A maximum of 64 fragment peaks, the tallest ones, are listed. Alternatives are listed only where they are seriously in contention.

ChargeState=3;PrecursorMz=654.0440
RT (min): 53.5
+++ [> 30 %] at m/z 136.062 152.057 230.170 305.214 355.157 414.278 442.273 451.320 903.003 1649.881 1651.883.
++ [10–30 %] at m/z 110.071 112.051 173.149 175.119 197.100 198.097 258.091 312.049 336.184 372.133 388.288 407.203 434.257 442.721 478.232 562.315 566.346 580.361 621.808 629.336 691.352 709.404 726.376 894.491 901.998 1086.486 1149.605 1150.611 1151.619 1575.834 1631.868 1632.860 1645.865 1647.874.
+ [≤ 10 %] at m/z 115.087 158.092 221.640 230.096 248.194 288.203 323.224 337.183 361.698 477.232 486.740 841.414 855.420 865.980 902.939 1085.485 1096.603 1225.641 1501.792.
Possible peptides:
#1 (tmtpro)-EQEQK(tmtpro)EEK(tmtpro): 0.90
Modified residues: a TMTpro tag on the N-terminus, a TMTpro tag on K5 and a TMTpro tag on K8
Molecular formula: C66[13C]21H145N15[15N]6O28
Share of listed intensity explained: 13%
Protein: A-kinase anchor protein 17A (AKAP17A, Q02040)
Organism: Homo sapiens
Residues the ladder does not order: Q4-K5
Interpreted peaks: 305.214 -> whole tag | 451.320 -> y1 | 434.257 -> b1 | 709.404 -> y3 | 562.315 -> b2 | 691.352 -> b3 | 580.361 -> y2

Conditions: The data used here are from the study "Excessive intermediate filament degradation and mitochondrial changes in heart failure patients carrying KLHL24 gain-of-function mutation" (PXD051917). The material is from Homo sapiens. Protease: trypsin. MS2 spectra: HCD, acquired on Orbitrap Exploris 480.